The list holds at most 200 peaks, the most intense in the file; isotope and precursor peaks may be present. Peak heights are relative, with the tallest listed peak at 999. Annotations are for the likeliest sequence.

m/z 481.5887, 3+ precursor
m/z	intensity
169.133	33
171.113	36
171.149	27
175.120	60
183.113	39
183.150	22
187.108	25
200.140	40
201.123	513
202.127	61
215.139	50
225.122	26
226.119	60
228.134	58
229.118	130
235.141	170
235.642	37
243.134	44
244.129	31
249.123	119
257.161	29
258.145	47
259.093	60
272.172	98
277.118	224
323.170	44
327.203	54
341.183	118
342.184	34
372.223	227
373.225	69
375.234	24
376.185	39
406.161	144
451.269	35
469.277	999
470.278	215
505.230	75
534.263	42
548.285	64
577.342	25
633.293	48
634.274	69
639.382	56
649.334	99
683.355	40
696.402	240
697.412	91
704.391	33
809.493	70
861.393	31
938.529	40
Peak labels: 372.223 -> y(3); 469.277 -> y(4); 235.141 -> y(4)^2+; 639.382 -> y(6); 696.402 -> y(7); 809.493 -> y(8); 938.529 -> y(9); 229.118 -> b(2); 376.185 -> b(3); 505.230 -> b(4); 634.274 -> b(5); 861.393 -> b(8); 257.161 -> y(2)-H2O; 258.145 -> y(2)-NH3; 451.269 -> y(4)-H2O; 201.123 -> a(2); 171.113 -> LG internal; 215.139 -> EL-CO internal; 225.122 -> EL-H2O internal; 226.119 -> PQ internal; 228.134 -> LGG internal; 243.134 -> EL internal; 249.123 -> FE-CO internal; 259.093 -> EE internal; 277.118 -> FE internal; 323.170 -> PPQ internal; 406.161 -> FEE internal; 202.127 -> a(2) 13C; 235.642 -> y(4)^2+ 13C; 373.225 -> y(3) 13C; 470.278 -> y(4) 13C; 697.412 -> y(7) 13C
Ranked matches:
- DIFEELGGLPPQK	high
PTMs: none
Elemental formula: C66H103N15O21
Theoretical neutral mass: 1441.7453 Da
Mass error: -0.7 ppm
Matched intensity: 81%
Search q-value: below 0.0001
Protein match: Iron-sulfur cluster assembly scaffold protein IscU (iscU, O67045)

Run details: The origin of the sample is Aquifex aeolicus. Recorded for this sample: strain: VF5; material: cells; medium: SME mineral medium with thiosulfate under H2/CO2; time: late exponential phase; extract: total protein extract (5% SDS), S-Trap digestion. The digestion used trypsin. Instrument: Q Exactive (fragmentation by HCD).